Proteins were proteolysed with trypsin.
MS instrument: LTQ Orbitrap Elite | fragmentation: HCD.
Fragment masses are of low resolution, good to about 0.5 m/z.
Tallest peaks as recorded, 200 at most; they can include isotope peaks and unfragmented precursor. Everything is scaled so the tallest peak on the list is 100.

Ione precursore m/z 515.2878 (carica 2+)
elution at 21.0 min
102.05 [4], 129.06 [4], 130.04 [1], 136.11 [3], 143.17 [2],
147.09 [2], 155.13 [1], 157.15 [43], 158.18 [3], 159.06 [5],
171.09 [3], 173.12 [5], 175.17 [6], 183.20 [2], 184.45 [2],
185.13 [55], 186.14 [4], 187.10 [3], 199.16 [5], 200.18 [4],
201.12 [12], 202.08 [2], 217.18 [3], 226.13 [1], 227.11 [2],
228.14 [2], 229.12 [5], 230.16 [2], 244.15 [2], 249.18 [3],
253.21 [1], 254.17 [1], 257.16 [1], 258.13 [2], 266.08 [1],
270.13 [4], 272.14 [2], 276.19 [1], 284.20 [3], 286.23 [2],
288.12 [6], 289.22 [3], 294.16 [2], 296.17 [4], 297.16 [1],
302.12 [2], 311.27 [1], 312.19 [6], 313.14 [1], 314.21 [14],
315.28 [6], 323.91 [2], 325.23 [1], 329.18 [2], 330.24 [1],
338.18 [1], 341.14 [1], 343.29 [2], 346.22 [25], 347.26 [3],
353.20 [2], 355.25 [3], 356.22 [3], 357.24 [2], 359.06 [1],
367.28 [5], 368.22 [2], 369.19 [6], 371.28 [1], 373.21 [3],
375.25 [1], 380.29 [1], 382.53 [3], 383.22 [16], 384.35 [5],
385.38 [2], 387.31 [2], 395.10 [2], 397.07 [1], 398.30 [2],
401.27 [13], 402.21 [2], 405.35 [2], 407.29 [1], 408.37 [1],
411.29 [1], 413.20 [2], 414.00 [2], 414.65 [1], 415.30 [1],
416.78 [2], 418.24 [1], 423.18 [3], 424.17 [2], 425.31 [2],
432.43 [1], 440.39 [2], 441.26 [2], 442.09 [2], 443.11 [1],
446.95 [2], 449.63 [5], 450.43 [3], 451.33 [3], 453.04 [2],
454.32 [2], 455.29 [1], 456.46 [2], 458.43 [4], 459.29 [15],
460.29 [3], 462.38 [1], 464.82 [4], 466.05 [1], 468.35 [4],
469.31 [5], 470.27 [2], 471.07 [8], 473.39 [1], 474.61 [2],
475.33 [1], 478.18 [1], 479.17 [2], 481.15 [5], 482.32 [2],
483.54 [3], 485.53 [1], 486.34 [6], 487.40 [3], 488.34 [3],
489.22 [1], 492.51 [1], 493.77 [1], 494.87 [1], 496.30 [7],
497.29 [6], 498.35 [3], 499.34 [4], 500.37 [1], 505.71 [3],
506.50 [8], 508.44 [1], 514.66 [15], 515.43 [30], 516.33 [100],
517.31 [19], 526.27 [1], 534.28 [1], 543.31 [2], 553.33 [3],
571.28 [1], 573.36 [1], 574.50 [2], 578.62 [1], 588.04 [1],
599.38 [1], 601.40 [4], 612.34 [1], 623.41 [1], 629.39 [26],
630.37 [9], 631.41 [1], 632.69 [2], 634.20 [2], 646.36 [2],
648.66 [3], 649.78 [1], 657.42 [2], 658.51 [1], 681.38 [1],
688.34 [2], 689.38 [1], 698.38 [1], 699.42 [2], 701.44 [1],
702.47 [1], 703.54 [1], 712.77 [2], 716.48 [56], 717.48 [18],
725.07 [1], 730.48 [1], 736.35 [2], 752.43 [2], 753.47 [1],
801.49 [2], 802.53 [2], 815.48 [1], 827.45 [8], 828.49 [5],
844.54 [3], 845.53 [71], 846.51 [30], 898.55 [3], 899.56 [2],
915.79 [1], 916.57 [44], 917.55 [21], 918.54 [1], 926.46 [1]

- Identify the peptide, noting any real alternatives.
  IAESIGLGNR - firm

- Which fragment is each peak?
  157.15 a2 or y1-H2O, 175.17 y1, 185.13 b2, 286.23 a3, 296.17 b3-H2O, 314.21 b3, 346.22 y3, 373.21 a4, 383.22 b4-H2O, 384.35 b4-H2O isotope, 401.27 b4, 402.21 b4 isotope, 459.29 y4, 460.29 y4 isotope, 486.34 a5, 496.30 b5-H2O, 506.50 prec-H2O++, 553.33 b6-H2O, 629.39 y6, 630.37 y6 isotope, 716.48 y7, 717.48 y7 isotope, 827.45 y8-H2O or a9, 845.53 y8, 846.51 y8 isotope, 898.55 y9-H2O, 916.57 y9, 917.55 y9 isotope

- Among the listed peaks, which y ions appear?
  y1, y3, y4, y6, y7, y8 and y9.

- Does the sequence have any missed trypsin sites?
  Zero missed sites.

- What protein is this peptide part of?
  Pyruvate:ferredoxin oxidoreductase (Ccel_1164, B8I021, Ruminiclostridium cellulolyticum), residues 547 to 556.